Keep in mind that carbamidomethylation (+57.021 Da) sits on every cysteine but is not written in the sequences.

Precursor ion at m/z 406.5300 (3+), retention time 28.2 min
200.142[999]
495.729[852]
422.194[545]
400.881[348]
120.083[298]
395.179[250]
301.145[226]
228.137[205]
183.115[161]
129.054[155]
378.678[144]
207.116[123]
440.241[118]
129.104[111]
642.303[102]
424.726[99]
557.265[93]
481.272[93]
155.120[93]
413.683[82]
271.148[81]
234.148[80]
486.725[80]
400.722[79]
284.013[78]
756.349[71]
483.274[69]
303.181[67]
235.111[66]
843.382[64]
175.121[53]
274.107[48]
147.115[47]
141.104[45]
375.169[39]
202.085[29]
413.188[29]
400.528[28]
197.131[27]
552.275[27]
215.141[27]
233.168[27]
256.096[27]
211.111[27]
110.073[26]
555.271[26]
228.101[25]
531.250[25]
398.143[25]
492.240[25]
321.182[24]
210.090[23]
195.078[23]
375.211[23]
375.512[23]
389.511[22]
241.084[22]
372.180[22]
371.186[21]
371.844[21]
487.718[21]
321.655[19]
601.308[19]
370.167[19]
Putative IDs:
- NLFSNSDHQR [0.99]
PTMs: none
Explained intensity: 61%
Bond coverage: 9 of 9
Species: Homo sapiens
Fragment assignments:
200.142: a2
495.729: y8^2+
422.194: y7^2+
120.083: immonium F
228.137: b2
378.678: y6^2+
207.116: int FS-CO
440.241: y3
642.303: y5
413.683: y7-NH3^2+
486.725: y8-H2O^2+
756.349: y6
303.181: y2
235.111: int FS
843.382: y7
175.121: y1
202.085: int SN
413.188: y7-H2O^2+
400.528: precursor-H2O^3+
552.275: y9^2+
211.111: b2-NH3
110.073: immonium H
555.271: y4
375.211: b3
321.655: y5^2+
370.167: y6-NH3^2+

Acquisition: The sample under study is from Homo sapiens. The spectra were recorded with HCD fragmentation.